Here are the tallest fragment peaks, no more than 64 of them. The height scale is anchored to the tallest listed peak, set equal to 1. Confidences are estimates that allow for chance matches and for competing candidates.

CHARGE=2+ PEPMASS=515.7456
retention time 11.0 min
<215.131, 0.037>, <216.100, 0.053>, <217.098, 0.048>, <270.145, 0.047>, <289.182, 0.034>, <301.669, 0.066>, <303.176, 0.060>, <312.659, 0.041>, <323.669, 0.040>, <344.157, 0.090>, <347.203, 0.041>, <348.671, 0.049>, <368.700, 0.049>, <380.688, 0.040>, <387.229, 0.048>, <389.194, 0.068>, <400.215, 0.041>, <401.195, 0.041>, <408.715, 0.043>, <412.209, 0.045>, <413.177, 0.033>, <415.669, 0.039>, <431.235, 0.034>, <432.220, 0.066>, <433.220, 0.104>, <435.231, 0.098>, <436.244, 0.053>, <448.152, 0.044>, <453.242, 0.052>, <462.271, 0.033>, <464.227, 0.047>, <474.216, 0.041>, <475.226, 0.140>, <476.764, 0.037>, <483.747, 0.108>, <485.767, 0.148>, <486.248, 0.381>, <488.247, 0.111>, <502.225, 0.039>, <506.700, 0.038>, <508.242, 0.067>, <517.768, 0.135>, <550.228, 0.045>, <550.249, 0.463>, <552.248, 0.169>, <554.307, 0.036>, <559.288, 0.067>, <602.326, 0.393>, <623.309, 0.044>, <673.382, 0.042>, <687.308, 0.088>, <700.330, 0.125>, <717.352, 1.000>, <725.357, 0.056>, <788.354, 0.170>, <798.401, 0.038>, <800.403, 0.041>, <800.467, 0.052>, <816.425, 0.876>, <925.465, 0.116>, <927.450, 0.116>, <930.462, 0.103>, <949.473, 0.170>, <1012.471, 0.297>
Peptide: ELTHPM[Oxidation]MR [0.50] or ELTHPMM[Oxidation]R [0.40]
Source protein: 3-oxoacyl-[acyl-carrier-protein] reductase (fabG, Q57EQ9); Position in protein: 121-128; Taxon: Brucella abortus; Measured neutral mass: 1029.477 Da
Assigned peaks (first sequence):
<215.131, 0.037> [?], <216.100, 0.053> [?], <217.098, 0.048> [?], <270.145, 0.047> [?], <289.182, 0.034> [?], <301.669, 0.066> [?], <303.176, 0.060> [?], <312.659, 0.041> [?], <323.669, 0.040> [?], <344.157, 0.090> [y5^2+], <347.203, 0.041> [?], <348.671, 0.049> [?], <368.700, 0.049> [?], <380.688, 0.040> [?], <387.229, 0.048> [?], <389.194, 0.068> [y3-CH4SO], <400.215, 0.041> [?], <401.195, 0.041> [?], <408.715, 0.043> [?], <412.209, 0.045> [?], <413.177, 0.033> [?], <415.669, 0.039> [?], <431.235, 0.034> [?], <432.220, 0.066> [?], <433.220, 0.104> [?], <435.231, 0.098> [?], <436.244, 0.053> [?], <448.152, 0.044> [?], <453.242, 0.052> [?], <462.271, 0.033> [?], <464.227, 0.047> [?], <474.216, 0.041> [?], <475.226, 0.140> [?], <476.764, 0.037> [?], <483.747, 0.108> [precursor-CH4SO^2+], <485.767, 0.148> [?], <486.248, 0.381> [y4-CH4SO], <488.247, 0.111> [?], <502.225, 0.039> [?], <506.700, 0.038> [?], <508.242, 0.067> [?], <517.768, 0.135> [?], <550.228, 0.045> [?], <550.249, 0.463> [y4], <552.248, 0.169> [?], <554.307, 0.036> [?], <559.288, 0.067> [?], <602.326, 0.393> [?], <623.309, 0.044> [y5-CH4SO], <673.382, 0.042> [?], <687.308, 0.088> [y5], <700.330, 0.125> [?], <717.352, 1.000> [?], <725.357, 0.056> [?], <788.354, 0.170> [y6], <798.401, 0.038> [?], <800.403, 0.041> [?], <800.467, 0.052> [?], <816.425, 0.876> [?], <925.465, 0.116> [?], <927.450, 0.116> [?], <930.462, 0.103> [?], <949.473, 0.170> [?], <1012.471, 0.297> [?]

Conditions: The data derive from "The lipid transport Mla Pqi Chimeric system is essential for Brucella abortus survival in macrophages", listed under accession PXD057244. Derived from Brucella abortus. Sample conditions: material: cell lysate; extract: Strep-tag affinity pull-down of MpcA (MagStrep XT beads). The sample was digested using trypsin. Measured on timsTOF Pro.